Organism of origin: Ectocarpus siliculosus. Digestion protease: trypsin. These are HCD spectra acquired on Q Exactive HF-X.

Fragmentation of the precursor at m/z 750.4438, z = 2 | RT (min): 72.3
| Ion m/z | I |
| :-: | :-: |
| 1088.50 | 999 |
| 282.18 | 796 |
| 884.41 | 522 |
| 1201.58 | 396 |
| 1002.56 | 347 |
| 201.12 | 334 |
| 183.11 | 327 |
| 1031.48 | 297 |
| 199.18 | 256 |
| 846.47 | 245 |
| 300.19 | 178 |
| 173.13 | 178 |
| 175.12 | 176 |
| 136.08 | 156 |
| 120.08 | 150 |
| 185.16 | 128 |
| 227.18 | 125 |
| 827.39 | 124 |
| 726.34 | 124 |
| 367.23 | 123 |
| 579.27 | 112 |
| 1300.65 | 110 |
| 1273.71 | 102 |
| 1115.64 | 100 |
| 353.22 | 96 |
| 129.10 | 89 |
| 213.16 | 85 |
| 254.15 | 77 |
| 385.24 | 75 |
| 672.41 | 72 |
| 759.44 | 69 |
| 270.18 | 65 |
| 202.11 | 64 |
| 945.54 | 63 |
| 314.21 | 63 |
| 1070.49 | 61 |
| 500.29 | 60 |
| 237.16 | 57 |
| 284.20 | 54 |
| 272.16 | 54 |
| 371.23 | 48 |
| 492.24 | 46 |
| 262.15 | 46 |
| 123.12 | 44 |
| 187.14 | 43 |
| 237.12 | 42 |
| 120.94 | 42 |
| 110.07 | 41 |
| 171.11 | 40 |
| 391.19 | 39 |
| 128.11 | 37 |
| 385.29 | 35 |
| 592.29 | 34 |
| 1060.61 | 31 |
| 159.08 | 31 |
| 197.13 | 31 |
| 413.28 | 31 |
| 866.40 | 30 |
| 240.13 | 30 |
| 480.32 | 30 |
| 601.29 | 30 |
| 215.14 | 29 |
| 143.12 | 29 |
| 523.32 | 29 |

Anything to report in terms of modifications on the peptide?
No, there is none to report.

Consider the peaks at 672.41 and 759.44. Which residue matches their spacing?
Subtraction gives 87.03, which matches the residue mass of serine (S) (87.03).

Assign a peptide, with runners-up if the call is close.
LIGTIGVSSPLSSIR (99%)

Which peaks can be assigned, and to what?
{"175.12": "y1", "199.18": "a2", "227.18": "b2", "254.15": "IGT-18 internal", "270.18": "IGV internal", "272.16": "IGT internal", "284.20": "b3", "367.23": "b4-18", "371.23": "TIGV internal", "480.32": "b5-18", "672.41": "y6", "759.44": "y7", "846.47": "y8", "945.54": "y9", "1002.56": "y10", "1115.64": "y11", "1273.71": "y13"}

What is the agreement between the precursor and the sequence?
Since the calculated m/z is 750.4432, the error works out to +0.8 ppm.

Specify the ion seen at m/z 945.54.
The peak at m/z 945.54 belongs to y9, i.e. the last 9 residues (VSSPLSSIR), charge 1+.

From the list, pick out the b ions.
b2 and b3.